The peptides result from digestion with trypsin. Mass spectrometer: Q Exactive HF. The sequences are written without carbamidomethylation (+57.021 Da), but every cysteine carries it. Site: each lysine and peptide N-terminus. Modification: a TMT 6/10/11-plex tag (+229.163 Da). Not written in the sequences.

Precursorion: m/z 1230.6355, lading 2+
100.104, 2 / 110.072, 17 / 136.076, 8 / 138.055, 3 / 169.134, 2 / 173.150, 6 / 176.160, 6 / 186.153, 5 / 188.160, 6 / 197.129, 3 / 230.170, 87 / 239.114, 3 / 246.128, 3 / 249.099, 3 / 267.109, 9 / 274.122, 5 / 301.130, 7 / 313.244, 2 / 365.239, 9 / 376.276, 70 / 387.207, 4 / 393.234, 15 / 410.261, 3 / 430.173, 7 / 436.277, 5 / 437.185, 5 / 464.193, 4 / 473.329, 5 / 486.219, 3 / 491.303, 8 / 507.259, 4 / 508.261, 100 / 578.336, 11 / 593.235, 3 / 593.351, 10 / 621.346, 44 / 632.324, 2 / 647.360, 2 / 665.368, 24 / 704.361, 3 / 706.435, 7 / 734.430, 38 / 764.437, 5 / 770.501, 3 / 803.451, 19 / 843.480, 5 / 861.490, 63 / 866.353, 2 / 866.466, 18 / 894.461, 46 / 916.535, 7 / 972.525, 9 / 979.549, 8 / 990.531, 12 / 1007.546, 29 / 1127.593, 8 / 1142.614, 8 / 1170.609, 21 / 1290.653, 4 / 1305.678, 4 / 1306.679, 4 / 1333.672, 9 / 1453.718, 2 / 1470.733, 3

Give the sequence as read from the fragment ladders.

The precursor at m/z 1230.6355, charge 2+, has a neutral mass of 2459.256 Da.

Reading from the C-terminal end, the y series starts at water plus a proton (19.018):
y1 376.276: +357.258 = K(+229.16)
y2 491.303: +115.027 = D
y3 578.336: +87.033 = S
y4 665.368: +87.032 = S
y5 764.437: +99.069 = V
y6 861.490: +97.053 = P
y7 990.531: +129.041 = E
y8 1127.593: +137.062 = H
y9 1290.653: +163.060 = Y
y10 1453.718: +163.065 = Y
Beyond the last y ion, up to the whole peptide (MH+): 1006.55 = a stretch of undetermined residues

The b ions, taken from the N-terminus, build up from a proton (1.007):
b1 393.234: +392.227 = Y with the terminal +229.16
b2 508.261: +115.027 = D
b3 621.346: +113.085 = L/I
b4 734.430: +113.084 = L/I
b5 894.461: +160.031 = C(+57.02)
b6 1007.546: +113.085 = L/I
b7 1170.609: +163.063 = Y
b8 1333.672: +163.063 = Y
b9 1470.733: +137.061 = H

The spectrum is assigned to YDLLCLYYHEPVSSDK, calculated mass 2459.245 Da. Note that the steps do not separate L from I.

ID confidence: 99%
Interpreted peaks: 110.072: imm(H), 136.076: imm(Y), 169.134: int(PV-CO), 197.129: int(PV), 230.170: tag ion, 239.114: int(HE-CO), 246.128: int(LC-CO), 249.099: int(HE-H2O), 267.109: int(HE), 274.122: int(LC), 301.130: int(YH), 365.239: a1, 376.276: y1, 387.207: int(LLC), 393.234: b1, 430.173: int(YHE), 437.185: int(CLY), 464.193: int(YYH), 486.219: int(PVSSD), 491.303: y2, 508.261: b2, 578.336: y3, 593.235: int(YYHE), 593.351: a3, 621.346: b3, 647.360: y4-H2O, 665.368: y4, 706.435: a4, 734.430: b4, 764.437: y5, 843.480: y6-H2O, 861.490: y6, 866.466: a5, 894.461: b5, 972.525: y7-H2O, 979.549: a6, 990.531: y7, 1007.546: b6, 1127.593: y8, 1142.614: a7, 1170.609: b7, 1290.653: y9, 1305.678: a8, 1306.679: a8 iso1, 1333.672: b8, 1453.718: y10, 1470.733: b9